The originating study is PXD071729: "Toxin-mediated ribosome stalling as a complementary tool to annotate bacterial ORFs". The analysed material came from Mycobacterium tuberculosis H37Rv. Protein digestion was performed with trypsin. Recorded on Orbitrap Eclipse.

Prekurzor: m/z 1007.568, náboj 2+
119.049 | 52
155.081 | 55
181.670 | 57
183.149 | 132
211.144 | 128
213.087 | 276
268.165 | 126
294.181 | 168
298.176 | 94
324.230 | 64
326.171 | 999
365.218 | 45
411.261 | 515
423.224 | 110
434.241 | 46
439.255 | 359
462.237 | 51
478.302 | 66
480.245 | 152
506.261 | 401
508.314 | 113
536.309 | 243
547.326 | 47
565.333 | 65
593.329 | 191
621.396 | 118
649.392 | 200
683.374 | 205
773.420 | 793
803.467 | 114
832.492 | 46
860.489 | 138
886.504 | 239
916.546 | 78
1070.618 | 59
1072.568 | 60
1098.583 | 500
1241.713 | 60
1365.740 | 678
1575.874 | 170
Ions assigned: 326.171 b3; 773.420 y7; 1365.740 y13; 411.261 a4; 1098.583 y10; 506.261 y4; 439.255 b4; 213.087 int. PD; 536.309 b5; 886.504 y8; 683.374 y13 2+; 649.392 b6; 593.329 int. PGLPDI; 1575.874 y15; 294.181 y2; 480.245 int. PGLPD; 183.149 a2; 211.144 b2; 268.165 int. IPG; 621.396 a6; 803.467 b8; 508.314 a5; 423.224 int. PDIP; 298.176 a3; 916.546 b9; 478.302 int. PIPGL; 324.230 int. IPI; 1241.713 b12; 155.081 int. PG; 365.218 int. PIPG
Suggested sequence: LPDIPIPGLPDIPGLPDFK, very strong, 99%
Modifications: none
Monoisotopic mass: 2013.1187 Da
Matched intensity: 92%
Cleavages seen: 11 of 18
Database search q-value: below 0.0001
Protein: ESX-1 secretion-associated protein EspE (espE, P9WJD3)
Position in protein: 202-220
Precursor neutral mass: 2013.121 Da
Residues whose order the peaks leave open: L1-P2, P7-G8, P10-D11, P13-L15, P16-D17, F18-K19